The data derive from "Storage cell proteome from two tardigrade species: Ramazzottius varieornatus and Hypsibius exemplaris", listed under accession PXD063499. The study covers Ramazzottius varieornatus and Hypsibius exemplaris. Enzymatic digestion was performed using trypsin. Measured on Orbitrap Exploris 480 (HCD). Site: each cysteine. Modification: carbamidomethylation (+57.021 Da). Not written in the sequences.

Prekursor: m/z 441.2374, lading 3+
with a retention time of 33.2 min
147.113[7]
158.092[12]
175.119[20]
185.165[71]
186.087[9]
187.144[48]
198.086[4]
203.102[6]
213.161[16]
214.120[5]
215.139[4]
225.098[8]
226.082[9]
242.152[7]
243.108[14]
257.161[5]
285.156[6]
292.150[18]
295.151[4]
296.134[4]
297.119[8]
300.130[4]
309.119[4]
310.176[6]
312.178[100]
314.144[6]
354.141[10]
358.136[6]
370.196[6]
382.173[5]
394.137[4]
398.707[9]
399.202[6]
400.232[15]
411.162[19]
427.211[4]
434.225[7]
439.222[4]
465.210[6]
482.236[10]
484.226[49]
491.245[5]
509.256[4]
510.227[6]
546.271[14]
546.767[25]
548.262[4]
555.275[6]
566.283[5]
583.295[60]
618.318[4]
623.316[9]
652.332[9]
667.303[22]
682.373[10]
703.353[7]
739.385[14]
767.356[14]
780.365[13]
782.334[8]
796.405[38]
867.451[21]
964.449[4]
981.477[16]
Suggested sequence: VLQNAGGVVGDHR
ID confidence: 99%
PTMs: none
Chemical formula: C55H92N20O18
Error: +0.4 ppm
Matched intensity: 65%
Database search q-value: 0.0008
Protein: Uncharacterized protein (RvY_08070-1, A0A1D1V9B0)
Location: 61-73
Taxon: Ramazzottius varieornatus
Measured neutral mass: 1320.690 Da
Residues whose order the peaks leave open: V1-L2, G7-V8, G10-D11
Matched peaks:
| m/z | ion |
|---|---|
| 158.092 | y1-NH3 |
| 175.119 | y1 |
| 185.165 | a2 |
| 186.087 | internal NA |
| 213.161 | b2 |
| 214.120 | internal GGV |
| 242.152 | internal LQ |
| 243.108 | internal QN |
| 285.156 | internal AGGV |
| 292.150 | y5 2+ |
| 295.151 | y2-NH3 |
| 300.130 | internal NAGG |
| 312.178 | y2 |
| 314.144 | internal QNA |
| 370.196 | y7 2+ |
| 398.707 | y8 2+ |
| 434.225 | y9 2+ |
| 484.226 | y4 |
| 491.245 | y10 2+ |
| 546.271 | y11-H2O 2+ |
| 546.767 | y11-NH3 2+ |
| 555.275 | y11 2+ |
| 583.295 | y5 |
| 623.316 | b7-NH3 |
| 739.385 | y7 |
| 796.405 | y8 |
| 867.451 | y9 |
| 981.477 | y10 |